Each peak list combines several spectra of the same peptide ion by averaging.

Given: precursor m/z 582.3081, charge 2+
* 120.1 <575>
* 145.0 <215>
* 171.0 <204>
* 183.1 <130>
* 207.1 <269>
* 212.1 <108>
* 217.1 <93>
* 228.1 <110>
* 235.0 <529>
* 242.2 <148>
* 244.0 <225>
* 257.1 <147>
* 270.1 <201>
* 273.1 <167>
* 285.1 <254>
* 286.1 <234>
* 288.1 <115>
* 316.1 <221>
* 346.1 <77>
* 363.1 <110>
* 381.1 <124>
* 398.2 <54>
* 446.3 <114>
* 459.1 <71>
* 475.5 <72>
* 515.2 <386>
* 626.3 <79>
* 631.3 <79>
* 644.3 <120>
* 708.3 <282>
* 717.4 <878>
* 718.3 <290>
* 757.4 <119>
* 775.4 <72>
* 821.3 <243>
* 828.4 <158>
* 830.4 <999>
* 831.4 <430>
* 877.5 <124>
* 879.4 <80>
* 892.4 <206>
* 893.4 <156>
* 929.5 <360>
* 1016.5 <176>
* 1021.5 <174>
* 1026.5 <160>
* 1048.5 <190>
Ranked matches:
* M[Oxidation]SVLSDVLQR | 99%
PTMs: oxidation on M1; Chemical formula: C48H86N14O17S; Calculated monoisotopic mass: 1162.6016 Da; Backbone bonds with an ion: 5 of 9; Residues whose order the peaks leave open: S5-D6, V7-R10
Peak annotations: 830.4 is y7+, 717.4 is y6+, 120.1 is a1+, 235.0 is b2+, 831.4 is y7+ 13C, 515.2 is y4+, 929.5 is y8+, 718.3 is y6+ 13C, 207.1 is a2+, 285.1 is y2-H2O+, 316.1 is b3-H2O+, 1016.5 is y9+, 217.1 is b2-H2O+, 631.3 is b6-H2O+, 398.2 is y3-H2O+

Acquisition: The sample was sourced from Zea mays. Ion dissociation was performed by HCD. Fragment m/z values are accurate only to about 0.5.